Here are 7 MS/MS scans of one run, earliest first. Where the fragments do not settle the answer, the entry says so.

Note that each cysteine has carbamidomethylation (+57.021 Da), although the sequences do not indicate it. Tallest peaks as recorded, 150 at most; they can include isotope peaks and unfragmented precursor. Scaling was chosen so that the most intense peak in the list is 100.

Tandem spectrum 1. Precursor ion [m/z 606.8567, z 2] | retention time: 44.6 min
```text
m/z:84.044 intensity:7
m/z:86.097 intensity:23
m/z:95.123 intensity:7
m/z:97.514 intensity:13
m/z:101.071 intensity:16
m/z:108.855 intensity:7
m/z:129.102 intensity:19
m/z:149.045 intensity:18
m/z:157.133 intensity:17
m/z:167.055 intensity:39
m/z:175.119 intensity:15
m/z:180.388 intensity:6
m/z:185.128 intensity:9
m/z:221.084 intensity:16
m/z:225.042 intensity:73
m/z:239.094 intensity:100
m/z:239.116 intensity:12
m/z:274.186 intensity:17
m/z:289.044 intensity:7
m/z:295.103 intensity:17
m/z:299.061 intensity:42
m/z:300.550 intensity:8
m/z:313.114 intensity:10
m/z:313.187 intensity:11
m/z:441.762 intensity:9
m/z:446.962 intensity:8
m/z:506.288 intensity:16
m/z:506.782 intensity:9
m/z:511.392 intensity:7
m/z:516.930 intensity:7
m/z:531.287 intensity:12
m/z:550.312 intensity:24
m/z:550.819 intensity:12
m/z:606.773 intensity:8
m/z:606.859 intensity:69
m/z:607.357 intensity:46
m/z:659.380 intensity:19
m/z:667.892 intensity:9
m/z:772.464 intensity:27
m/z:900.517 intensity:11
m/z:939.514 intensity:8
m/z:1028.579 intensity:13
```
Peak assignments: 175.12: y1; 274.19: y2; 531.29: y4; 659.38: y5; 772.46: y6; 900.52: y7; 1028.58: y8; 550.31: y9^2+; 185.13: b2; 313.19: b3; 939.51: b8; 441.76: y7-18^2+; 506.29: y8-17^2+; 157.13: a2; 606.86: precursor^2+; 84.04: imm. E-18; 86.10: imm. L/I; 101.07: imm. Q; 550.82: y9^2+ isotope; 607.36: precursor^2+ isotope
Putative peptide: LAQQIKQEVR [99%]
Mods: none
Theoretical neutral mass: 1211.6986 Da
Intensity explained: 46%
Cleavages seen: 8 of 9
From protein: Bifunctional methylenetetrahydrofolate dehydrogenase/cyclohydrolase, mitochondrial (MTHFD2, P13995)
Measured neutral mass: 1211.699 Da

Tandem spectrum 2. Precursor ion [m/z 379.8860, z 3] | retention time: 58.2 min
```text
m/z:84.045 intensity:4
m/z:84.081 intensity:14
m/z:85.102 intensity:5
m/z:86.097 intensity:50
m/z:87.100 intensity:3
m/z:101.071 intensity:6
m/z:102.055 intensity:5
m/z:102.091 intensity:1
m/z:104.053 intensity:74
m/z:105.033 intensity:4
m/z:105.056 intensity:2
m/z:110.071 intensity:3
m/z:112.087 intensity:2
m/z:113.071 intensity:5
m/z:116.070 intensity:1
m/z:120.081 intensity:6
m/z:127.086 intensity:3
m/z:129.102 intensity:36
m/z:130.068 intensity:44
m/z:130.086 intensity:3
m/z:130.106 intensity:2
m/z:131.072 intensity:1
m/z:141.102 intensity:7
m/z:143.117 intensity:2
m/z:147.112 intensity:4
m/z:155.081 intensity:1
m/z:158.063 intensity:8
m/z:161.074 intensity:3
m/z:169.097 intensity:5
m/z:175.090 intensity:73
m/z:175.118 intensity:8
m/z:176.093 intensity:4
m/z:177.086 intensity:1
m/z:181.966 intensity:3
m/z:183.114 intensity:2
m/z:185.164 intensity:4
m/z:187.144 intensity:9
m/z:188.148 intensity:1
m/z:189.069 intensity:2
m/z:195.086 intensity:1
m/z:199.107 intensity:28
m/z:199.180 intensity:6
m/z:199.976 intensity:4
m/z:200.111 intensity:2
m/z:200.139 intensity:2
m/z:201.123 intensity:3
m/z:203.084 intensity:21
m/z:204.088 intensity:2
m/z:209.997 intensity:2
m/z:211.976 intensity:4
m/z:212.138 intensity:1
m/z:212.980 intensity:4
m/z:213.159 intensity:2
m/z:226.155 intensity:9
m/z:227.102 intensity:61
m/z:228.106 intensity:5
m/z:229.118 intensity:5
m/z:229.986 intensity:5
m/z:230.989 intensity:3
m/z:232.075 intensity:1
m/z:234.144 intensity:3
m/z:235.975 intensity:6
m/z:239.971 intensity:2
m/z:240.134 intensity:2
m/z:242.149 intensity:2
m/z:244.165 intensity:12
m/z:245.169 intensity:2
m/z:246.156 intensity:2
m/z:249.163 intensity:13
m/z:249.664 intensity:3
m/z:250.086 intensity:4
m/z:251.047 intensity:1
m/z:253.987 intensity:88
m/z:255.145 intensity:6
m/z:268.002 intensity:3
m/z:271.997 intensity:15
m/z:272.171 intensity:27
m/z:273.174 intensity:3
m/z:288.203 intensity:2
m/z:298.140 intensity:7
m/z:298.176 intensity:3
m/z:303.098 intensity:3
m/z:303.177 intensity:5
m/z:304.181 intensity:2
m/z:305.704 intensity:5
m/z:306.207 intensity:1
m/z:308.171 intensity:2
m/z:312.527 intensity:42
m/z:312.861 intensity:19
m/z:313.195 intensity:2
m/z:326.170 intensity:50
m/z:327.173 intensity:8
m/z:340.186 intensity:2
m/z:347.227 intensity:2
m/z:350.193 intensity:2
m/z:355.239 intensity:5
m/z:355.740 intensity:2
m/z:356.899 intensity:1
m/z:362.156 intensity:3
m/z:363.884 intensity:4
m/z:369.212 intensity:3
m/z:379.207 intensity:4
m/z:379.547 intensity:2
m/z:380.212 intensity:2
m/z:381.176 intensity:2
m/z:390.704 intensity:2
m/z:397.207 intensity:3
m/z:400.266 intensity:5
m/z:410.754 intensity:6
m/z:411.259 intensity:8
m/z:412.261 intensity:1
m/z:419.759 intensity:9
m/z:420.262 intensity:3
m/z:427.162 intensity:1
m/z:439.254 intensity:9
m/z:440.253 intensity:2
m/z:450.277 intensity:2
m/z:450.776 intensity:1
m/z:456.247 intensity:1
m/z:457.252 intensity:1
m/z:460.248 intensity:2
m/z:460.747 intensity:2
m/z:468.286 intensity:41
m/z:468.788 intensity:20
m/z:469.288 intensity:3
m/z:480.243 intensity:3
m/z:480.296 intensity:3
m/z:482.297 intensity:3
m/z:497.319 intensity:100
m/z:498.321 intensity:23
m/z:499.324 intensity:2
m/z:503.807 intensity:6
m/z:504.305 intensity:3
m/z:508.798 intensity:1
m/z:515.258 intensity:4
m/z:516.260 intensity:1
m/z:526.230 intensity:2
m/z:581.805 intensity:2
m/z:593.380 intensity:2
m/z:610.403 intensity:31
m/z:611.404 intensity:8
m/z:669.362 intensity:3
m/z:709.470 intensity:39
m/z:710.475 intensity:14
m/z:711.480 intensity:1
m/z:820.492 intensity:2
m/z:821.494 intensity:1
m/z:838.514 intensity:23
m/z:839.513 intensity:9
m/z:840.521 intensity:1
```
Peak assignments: 175.12: y1; 272.17: y2; 400.27: y3; 497.32: y4; 249.16: y4^2+; 610.40: y5; 305.70: y5^2+; 709.47: y6; 355.24: y6^2+; 838.51: y7; 419.76: y7^2+; 468.29: y8^2+; 312.53: y8^3+; 503.81: y9^2+; 203.08: b2; 255.15: y2-17; 480.30: y4-17; 593.38: y5-17; 410.75: y7-18^2+; 175.09: a2; 141.10: internal-AP-28; 169.10: internal-AP; 185.16: internal-VL-28; 199.11: internal-PE-28; 201.12: internal-EV-28; 213.16: internal-VL; 226.16: internal-PK; 227.10: internal-PE; 229.12: internal-EV; 298.14: internal-APE; 326.17: internal-PEV; 397.21: internal-APEV; 439.25: internal-PEVL; 84.05: imm. E-18; 84.08: imm. K-17; 86.10: imm. L/I; 102.06: imm. E; 104.05: imm. M; 112.09: imm. R-17; 87.10: imm. L/I isotope; 105.06: imm. M isotope; 176.09: a2 isotope; 200.11: internal-PE-28 isotope; 204.09: b2 isotope; 228.11: internal-PE isotope; 249.66: y4^2+ isotope; 273.17: y2 isotope; 306.21: y5^2+ isotope; 312.86: y8^3+ isotope; 313.20: y8^3+ 2nd isotope; 327.17: internal-PEV isotope; 355.74: y6^2+ isotope; 420.26: y7^2+ isotope; 440.25: internal-PEVL isotope; 468.79: y8^2+ isotope; 469.29: y8^2+ 2nd isotope; 498.32: y4 isotope; 499.32: y4 2nd isotope; 504.31: y9^2+ isotope; 611.40: y5 isotope; 710.48: y6 isotope; 711.48: y6 2nd isotope; 839.51: y7 isotope; 840.52: y7 2nd isotope
Putative peptide: MAPEVLPKPR [99%]
Mods: none
Theoretical neutral mass: 1136.6376 Da
Intensity explained: 69%
Cleavages seen: 9 of 9
From protein: Cytochrome c oxidase subunit 6C (COX6C, P09669)
Measured neutral mass: 1136.636 Da

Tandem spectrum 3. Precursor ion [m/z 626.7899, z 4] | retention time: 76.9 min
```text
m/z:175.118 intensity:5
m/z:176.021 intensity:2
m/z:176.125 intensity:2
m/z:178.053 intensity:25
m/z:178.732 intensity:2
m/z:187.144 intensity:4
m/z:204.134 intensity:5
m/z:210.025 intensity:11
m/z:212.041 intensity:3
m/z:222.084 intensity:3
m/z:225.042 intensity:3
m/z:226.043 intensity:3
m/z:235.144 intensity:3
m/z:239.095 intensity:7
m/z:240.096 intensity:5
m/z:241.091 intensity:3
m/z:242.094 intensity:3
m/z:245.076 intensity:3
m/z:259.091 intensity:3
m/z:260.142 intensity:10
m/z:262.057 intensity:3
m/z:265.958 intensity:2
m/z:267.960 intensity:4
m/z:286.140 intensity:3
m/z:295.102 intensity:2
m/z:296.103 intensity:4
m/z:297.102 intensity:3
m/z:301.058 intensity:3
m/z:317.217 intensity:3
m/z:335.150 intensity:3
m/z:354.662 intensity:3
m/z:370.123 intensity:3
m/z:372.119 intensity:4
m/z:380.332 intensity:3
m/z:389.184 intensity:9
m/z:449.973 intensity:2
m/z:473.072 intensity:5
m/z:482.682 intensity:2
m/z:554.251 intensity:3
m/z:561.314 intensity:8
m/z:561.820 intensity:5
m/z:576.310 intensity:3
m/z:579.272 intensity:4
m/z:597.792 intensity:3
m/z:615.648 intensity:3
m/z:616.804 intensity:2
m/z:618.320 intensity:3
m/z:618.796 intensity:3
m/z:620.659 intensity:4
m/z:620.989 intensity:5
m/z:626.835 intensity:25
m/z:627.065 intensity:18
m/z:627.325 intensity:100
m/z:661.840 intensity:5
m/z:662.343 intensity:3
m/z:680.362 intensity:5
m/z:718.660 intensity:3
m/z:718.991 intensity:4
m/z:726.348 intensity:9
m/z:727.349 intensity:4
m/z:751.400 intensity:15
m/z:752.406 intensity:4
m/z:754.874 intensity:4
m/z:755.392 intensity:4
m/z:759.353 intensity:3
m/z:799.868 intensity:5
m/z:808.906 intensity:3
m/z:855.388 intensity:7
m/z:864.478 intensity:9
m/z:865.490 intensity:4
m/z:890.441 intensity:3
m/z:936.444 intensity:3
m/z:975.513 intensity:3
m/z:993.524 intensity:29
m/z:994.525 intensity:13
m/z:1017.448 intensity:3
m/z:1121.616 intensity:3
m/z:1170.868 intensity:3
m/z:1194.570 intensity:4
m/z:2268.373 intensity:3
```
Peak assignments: 175.12: y1; 335.15: y2; 579.27: y4; 726.35: y5; 855.39: y6; 1194.57: y9; 597.79: y9^2+; 661.84: y10^2+; 718.66: y17^3+; 354.66: b7^2+; 662.34: y10^2+ isotope; 718.99: y17^3+ isotope; 727.35: y5 isotope
Putative peptide: AAAHHYGAQCDKPNKEFMLCR [90%]
Mods: only the fixed ones
Theoretical neutral mass: 2503.1307 Da
Intensity explained: 11%
Cleavages seen: 9 of 20
From protein: NADH dehydrogenase [ubiquinone] 1 alpha subcomplex subunit 8 (NDUFA8, P51970)
Measured neutral mass: 2503.130 Da

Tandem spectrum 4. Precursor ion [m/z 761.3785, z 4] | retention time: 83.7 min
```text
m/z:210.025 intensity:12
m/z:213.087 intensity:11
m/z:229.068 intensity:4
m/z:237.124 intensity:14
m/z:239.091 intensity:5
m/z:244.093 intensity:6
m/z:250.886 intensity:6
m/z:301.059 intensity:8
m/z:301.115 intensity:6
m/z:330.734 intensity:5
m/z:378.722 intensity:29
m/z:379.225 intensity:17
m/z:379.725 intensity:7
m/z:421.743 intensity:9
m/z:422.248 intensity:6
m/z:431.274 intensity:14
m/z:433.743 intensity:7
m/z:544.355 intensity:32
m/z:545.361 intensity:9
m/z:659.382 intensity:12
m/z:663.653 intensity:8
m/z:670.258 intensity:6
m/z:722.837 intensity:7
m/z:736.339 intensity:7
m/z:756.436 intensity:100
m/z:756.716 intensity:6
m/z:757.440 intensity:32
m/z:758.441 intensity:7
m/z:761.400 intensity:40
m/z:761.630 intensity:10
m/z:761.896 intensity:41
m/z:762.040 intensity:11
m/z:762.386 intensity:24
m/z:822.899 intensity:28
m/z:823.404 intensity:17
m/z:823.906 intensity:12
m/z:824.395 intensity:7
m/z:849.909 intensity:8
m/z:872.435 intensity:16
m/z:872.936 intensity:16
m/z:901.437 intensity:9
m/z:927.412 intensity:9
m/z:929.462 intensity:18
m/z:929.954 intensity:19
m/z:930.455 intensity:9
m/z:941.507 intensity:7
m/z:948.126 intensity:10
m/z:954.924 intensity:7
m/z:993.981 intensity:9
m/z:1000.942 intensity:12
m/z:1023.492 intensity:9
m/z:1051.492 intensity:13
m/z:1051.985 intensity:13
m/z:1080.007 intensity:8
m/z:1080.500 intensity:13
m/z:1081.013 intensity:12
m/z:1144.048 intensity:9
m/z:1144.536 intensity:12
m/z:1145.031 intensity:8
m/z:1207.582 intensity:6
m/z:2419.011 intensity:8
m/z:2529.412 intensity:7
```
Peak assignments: 431.27: y4; 544.36: y5; 659.38: y6; 756.44: y7; 378.72: y7^2+; 941.51: y9; 849.91: y16^2+; 948.13: y27^3+; 1023.49: b10; 822.90: b16^2+; 872.44: b17^2+; 929.46: b18^2+; 993.98: b19^2+; 1051.49: b20^2+; 1080.01: b21^2+; 1144.05: b22^2+; 433.74: y8-18^2+; 213.09: internal-PD; 244.09: internal-NE; 301.12: internal-DGQ; 379.23: y7^2+ isotope; 379.73: y7^2+ 2nd isotope; 545.36: y5 isotope; 757.44: y7 isotope; 758.44: y7 2nd isotope; 823.40: b16^2+ isotope; 823.91: b16^2+ 2nd isotope; 872.94: b17^2+ isotope; 1051.99: b20^2+ isotope; 1080.50: b21^2+ isotope
Putative peptide: SIAACHNVGLLAHDGQVNEDGQPDLGKAR [90%]
Mods: only the fixed ones
Theoretical neutral mass: 3041.4737 Da
Intensity explained: 59%
Cleavages seen: 13 of 28
From protein: Cytochrome c oxidase assembly factor 7 (COA7, Q96BR5)
Measured neutral mass: 3041.485 Da

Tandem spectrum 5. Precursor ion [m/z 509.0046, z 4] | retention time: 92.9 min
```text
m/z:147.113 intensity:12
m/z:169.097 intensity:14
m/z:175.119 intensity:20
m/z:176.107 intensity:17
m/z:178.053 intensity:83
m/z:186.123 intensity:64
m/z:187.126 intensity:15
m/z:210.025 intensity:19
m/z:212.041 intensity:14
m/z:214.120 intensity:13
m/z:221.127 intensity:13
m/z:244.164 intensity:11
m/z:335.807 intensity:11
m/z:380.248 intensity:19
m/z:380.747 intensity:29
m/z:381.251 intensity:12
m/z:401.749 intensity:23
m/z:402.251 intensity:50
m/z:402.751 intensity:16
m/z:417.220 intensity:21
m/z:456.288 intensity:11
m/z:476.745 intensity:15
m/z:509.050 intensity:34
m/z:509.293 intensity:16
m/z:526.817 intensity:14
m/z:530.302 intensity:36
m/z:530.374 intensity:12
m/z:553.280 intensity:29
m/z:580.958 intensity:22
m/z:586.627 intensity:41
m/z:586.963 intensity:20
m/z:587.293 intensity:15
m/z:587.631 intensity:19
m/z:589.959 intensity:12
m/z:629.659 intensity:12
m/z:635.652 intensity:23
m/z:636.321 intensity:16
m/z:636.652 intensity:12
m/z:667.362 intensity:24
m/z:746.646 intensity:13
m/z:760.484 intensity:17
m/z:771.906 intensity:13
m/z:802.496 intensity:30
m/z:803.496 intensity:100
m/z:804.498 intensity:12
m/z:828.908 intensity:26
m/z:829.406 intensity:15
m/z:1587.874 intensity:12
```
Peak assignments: 175.12: y1; 417.22: y3; 530.30: y4; 667.36: y5; 828.91: y13^2+; 586.63: y14^3+; 635.65: y15^3+; 586.96: y14^3+ isotope; 587.29: y14^3+ 2nd isotope; 587.63: y14^3+ 3rd isotope; 829.41: y13^2+ isotope
Putative peptide: GAFTDNERIFSQHLQNR [90%]
Mods: none
Theoretical neutral mass: 2031.9875 Da
Intensity explained: 24%
Cleavages seen: 7 of 16
From protein: Presequence protease, mitochondrial (PITRM1, Q5JRX3)
Measured neutral mass: 2031.989 Da

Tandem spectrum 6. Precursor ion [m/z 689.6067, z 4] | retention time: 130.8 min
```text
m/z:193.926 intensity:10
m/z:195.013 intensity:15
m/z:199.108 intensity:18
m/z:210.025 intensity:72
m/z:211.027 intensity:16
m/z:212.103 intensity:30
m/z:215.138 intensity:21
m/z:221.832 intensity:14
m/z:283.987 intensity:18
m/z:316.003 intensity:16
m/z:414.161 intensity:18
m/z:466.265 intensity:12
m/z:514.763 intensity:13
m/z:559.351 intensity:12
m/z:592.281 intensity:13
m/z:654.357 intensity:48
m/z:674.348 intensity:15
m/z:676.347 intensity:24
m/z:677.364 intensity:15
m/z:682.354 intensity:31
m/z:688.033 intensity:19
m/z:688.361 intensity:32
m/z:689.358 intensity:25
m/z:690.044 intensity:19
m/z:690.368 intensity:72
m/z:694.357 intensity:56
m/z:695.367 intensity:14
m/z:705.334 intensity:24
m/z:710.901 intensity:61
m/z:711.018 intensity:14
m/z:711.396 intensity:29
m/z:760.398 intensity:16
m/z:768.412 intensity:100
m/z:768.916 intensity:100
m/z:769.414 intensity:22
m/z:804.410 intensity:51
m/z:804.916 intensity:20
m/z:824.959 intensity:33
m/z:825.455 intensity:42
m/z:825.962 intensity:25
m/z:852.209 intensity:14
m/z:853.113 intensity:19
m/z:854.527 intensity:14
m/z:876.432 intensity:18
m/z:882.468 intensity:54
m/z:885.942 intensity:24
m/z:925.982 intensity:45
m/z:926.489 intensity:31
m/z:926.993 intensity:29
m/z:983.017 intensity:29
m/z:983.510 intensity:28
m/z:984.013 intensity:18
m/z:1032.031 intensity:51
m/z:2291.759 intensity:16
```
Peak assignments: 654.36: y10^2+; 710.90: y11^2+; 768.41: y12^2+; 824.96: y13^2+; 882.47: y14^2+; 925.98: y15^2+; 853.11: y22^3+; 199.11: b2; 466.27: b5; 694.36: b7; 676.35: b7-18; 212.10: internal-PN; 414.16: internal-PNSD; 695.37: b7 isotope; 711.40: y11^2+ isotope; 768.92: y12^2+ isotope; 769.41: y12^2+ 2nd isotope; 825.46: y13^2+ isotope; 825.96: y13^2+ 2nd isotope; 926.49: y15^2+ isotope; 926.99: y15^2+ 2nd isotope
Putative peptide: TPPLGPMPNSDIDLSNLERLEKYR [90%]
Mods: none
Theoretical neutral mass: 2754.4011 Da
Intensity explained: 51%
Cleavages seen: 9 of 23
From protein: Large ribosomal subunit protein mL38 (MRPL38, Q96DV4)
Measured neutral mass: 2754.398 Da

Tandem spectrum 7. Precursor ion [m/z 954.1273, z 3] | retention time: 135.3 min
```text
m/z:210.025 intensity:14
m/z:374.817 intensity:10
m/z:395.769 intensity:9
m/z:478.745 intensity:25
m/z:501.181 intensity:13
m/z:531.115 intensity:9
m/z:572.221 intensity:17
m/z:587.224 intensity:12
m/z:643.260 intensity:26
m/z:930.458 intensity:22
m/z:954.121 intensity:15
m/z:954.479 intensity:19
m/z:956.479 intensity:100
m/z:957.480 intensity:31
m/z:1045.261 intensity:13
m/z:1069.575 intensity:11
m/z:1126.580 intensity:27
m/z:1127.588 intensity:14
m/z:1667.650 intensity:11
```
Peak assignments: 956.48: y9; 478.75: y9^2+; 1069.58: y10; 1126.58: y11; 930.46: b8; 954.12: precursor^3+; 587.22: internal-PMGWD; 957.48: y9 isotope; 1127.59: y11 isotope
Putative peptide: MRGMQVINPMGWDAFGLPAENAAVER [60%]
Measured neutral mass: 2859.360 Da

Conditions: Species listed for the study: Homo sapiens and Mus musculus. Digestion was done with trypsin. The mass spectrometer used for acquisition was Q Exactive.